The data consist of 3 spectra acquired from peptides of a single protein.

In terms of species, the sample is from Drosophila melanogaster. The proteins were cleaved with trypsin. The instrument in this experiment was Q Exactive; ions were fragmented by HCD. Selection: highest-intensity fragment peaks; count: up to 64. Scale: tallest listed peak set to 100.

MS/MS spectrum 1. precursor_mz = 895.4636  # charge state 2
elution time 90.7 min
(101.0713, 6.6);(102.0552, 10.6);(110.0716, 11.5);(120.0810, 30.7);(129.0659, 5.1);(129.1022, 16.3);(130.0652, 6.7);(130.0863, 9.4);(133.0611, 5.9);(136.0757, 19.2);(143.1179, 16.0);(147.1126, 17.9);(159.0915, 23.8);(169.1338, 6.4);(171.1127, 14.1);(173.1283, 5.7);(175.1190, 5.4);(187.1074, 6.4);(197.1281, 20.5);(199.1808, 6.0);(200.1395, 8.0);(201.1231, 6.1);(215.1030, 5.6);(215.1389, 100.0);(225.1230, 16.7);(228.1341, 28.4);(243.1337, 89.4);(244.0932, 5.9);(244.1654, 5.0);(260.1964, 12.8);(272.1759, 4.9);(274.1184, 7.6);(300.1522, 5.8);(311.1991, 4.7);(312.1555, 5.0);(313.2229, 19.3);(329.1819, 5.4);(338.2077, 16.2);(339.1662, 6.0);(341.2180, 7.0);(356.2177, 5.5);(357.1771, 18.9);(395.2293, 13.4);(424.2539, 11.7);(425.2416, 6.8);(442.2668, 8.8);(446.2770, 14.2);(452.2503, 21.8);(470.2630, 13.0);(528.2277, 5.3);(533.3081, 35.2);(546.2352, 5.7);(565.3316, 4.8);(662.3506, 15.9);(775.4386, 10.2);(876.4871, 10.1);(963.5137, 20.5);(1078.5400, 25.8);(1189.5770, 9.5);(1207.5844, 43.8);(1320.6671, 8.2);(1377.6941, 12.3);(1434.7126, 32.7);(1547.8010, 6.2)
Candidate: ELLGGIEDSTLESWIK (secure)
Labelled peaks:
a1	102.0552
y1-H2O	129.1022
y1-NH3	130.0863
LG-CO internal	143.1179
y1	147.1126
immonium W	159.0915
LG internal	171.1127
a2	215.1389
b2-H2O	225.1230
LGG internal	228.1341
b2	243.1337
y2	260.1964
SW internal	274.1184
b3-H2O	338.2077
LLGG internal	341.2180
b3	356.2177
GGIE internal	357.1771
b4-H2O	395.2293
a5	442.2668
y3	446.2770
b5-H2O	452.2503
b5	470.2630
y4	533.3081
b6-H2O	565.3316
y5	662.3506
y6	775.4386
y7	876.4871
y8	963.5137
y9	1078.5400
y10-H2O	1189.5770
y10	1207.5844
y11	1320.6671
y12	1377.6941
y13	1434.7126
y14	1547.8010

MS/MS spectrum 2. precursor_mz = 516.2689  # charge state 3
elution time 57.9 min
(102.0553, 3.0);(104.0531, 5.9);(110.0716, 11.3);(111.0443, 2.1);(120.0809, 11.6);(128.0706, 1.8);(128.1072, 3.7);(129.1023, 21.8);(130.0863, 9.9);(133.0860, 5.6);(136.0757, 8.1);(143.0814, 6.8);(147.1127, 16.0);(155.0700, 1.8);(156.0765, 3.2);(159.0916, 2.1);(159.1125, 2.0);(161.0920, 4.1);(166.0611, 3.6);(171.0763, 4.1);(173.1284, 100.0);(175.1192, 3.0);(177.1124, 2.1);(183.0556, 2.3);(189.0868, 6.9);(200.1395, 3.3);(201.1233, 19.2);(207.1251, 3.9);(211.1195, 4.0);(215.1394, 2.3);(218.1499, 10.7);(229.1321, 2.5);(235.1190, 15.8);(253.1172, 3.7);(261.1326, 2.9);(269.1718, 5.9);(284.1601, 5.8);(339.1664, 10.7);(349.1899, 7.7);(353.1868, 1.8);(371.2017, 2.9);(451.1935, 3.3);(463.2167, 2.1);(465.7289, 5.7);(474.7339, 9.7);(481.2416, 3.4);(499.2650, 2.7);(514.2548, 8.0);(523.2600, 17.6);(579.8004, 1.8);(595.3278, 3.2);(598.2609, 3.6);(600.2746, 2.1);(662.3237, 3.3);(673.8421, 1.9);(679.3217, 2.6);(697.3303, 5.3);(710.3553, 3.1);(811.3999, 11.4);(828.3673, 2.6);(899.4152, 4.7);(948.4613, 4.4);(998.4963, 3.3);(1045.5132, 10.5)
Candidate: SLTSLPHTDFVMAK (secure)
Labelled peaks:
immonium M	104.0531
immonium H	110.0716
immonium F	120.0809
y1-H2O	129.1023
y1-NH3	130.0863
y1	147.1127
TS-CO internal	161.0920
TS-H2O internal	171.0763
a2	173.1284
TS internal	189.0868
y2-H2O	200.1395
b2	201.1233
PH-CO internal	207.1251
LT internal	215.1394
y2	218.1499
PH internal	235.1190
b3-H2O	284.1601
y3	349.1899
PHTD internal	451.1935
TDFV internal	463.2167
y8-H2O++	465.7289
y8++	474.7339
y9-H2O++	514.2548
y9++	523.2600
y10++	579.8004
y5	595.3278
PHTDF internal	598.2609
y12++	673.8421
PHTDFV internal	697.3303
y6	710.3553
y7	811.3999
y8	948.4613
y9	1045.5132

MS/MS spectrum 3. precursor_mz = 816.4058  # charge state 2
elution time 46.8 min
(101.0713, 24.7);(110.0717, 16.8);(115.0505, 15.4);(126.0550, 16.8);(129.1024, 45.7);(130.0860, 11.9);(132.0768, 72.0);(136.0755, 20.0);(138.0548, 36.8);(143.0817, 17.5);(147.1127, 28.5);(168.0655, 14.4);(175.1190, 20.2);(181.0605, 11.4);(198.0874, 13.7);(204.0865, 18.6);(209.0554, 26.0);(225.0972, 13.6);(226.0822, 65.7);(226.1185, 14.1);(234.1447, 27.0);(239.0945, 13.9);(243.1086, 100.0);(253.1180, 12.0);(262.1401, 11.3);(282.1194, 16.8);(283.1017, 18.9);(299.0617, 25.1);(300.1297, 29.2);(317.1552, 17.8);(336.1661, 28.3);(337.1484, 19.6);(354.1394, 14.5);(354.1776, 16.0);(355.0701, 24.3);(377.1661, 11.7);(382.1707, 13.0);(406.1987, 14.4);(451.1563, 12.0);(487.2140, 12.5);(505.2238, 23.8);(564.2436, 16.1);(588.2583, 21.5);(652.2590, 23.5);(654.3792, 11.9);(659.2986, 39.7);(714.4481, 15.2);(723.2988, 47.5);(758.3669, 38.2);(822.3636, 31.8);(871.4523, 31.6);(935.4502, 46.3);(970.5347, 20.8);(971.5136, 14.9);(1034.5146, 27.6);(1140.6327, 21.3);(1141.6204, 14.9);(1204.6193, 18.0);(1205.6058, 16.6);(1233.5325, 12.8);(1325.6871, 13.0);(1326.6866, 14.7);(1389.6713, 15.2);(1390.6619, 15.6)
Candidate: NQGQGLVIVAM[Oxidation]QDDK (secure)
Labelled peaks:
immonium Q	101.0713
y1-H2O	129.1024
y1-NH3	130.0860
y1	147.1127
b2-H2O	225.0972
b2-NH3	226.0822
b2	243.1086
y2	262.1401
b3-H2O	282.1194
b3-NH3	283.1017
b3	300.1297
y3	377.1661
y4-H2O	487.2140
y4	505.2238
y5-CH4SO	588.2583
y5	652.2590
y6-CH4SO	659.2986
y6	723.2988
y7-CH4SO	758.3669
y7	822.3636
y8-CH4SO	871.4523
y8	935.4502
y9	1034.5146
y11	1204.6193

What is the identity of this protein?
Eukaryotic translation initiation factor 3 subunit K (eIF3k, Q9W2D9).

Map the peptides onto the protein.
SLTSLPHTDFVMAK (77-90), ELLGGIEDSTLESWIK (164-179), NQGQGLVIVAMQDDK (185-199).

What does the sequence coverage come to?
The peptides include 45 of the 222 residues of the protein (20%).